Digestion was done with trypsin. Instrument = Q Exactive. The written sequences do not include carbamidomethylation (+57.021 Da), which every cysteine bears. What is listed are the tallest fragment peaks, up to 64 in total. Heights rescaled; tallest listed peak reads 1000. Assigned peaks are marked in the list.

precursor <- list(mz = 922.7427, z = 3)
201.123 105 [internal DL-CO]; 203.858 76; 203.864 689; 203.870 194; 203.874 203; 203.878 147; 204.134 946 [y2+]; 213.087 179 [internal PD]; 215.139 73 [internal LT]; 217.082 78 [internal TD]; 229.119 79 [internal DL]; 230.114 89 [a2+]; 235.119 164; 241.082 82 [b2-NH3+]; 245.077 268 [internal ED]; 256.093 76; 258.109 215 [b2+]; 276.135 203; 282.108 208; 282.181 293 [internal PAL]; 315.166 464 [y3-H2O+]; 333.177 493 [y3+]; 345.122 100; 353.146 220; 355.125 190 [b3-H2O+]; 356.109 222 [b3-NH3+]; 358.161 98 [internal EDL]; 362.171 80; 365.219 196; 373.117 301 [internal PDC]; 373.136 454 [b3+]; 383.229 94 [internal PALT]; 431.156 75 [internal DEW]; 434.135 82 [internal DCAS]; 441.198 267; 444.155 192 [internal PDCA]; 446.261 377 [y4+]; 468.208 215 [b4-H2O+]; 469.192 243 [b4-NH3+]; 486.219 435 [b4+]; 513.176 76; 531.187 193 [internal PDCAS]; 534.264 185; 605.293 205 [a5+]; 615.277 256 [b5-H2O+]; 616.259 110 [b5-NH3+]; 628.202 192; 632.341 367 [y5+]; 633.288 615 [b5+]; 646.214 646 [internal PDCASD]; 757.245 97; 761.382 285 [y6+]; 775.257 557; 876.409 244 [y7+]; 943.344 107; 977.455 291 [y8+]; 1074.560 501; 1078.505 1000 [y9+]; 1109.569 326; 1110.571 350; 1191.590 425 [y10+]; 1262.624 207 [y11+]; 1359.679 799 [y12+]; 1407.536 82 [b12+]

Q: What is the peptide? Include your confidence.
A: QEDLFPDCASDEPALTTDEWLEGK (prob. 0.99)

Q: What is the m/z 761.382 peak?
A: The peak at m/z 761.382 comes from y6+, that is, the last 6 residues (EWLEGK), charge 1+.

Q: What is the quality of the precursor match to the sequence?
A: The calculated m/z comes out at 922.7411, for an error of +1.8 ppm.

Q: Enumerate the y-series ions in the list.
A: y2, y3, y4, y5, y6, y7, y8, y9, y10, y11 and y12.

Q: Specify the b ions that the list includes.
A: b2, b3, b4, b5 and b12.